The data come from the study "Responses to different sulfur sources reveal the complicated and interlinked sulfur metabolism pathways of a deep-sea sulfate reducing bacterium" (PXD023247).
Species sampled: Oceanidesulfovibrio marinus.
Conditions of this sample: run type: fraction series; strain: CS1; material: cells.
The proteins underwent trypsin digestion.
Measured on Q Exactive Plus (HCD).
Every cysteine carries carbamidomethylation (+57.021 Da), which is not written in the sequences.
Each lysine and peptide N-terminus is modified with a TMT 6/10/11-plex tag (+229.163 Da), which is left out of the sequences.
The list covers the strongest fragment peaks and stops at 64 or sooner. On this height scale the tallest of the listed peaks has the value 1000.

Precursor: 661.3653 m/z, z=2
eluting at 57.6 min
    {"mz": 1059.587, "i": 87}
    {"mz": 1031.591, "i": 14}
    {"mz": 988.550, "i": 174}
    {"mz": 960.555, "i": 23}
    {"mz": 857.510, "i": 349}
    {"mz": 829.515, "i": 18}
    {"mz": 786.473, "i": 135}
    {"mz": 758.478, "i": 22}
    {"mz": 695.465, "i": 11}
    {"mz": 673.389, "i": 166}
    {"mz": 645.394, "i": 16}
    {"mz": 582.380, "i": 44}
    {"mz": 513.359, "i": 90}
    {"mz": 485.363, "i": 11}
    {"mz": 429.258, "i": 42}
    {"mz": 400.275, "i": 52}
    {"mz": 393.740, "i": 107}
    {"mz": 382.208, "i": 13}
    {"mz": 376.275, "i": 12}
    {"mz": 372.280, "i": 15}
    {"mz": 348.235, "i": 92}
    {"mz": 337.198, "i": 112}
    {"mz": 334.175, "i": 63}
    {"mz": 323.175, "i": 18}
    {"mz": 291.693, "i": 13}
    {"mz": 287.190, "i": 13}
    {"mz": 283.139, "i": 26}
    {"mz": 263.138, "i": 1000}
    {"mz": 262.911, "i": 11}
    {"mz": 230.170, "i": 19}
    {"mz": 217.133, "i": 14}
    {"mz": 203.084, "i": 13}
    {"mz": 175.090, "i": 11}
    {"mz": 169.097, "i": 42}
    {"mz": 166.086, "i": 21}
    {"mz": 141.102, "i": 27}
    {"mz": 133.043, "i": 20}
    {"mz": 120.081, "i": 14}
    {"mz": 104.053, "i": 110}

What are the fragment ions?
* 166.086 = y1
* 263.138 = y2
* 334.175 = y3
* 287.190 = b1
* 400.275 = b2
* 513.359 = b3
* 673.389 = b4
* 786.473 = b5
* 857.510 = b6
* 988.550 = b7
* 1059.587 = b8
* 372.280 = a2
* 485.363 = a3
* 645.394 = a4
* 758.478 = a5
* 829.515 = a6
* 960.555 = a7
* 1031.591 = a8
* 141.102 = int(AP-28)
* 169.097 = int(AP)
* 175.090 = int(AM-28)
* 203.084 = int(AM)
* 104.053 = imm M
* 120.081 = imm F
* 133.043 = imm C(cam)
* 230.170 = tag ion

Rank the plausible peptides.
GLICLAMAPF
Confidence: 99%

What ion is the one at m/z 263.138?
Identity of m/z 263.138: y2 - the last 2 residues (PF), charge 1+.

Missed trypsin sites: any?
None were missed.

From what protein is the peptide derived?
Riboflavin biosynthesis protein RibBA (ribBA, A0A6M4X8P4), residues 54 to 63.

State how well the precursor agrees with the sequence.
The expected m/z is 661.3641, making the error +1.8 ppm.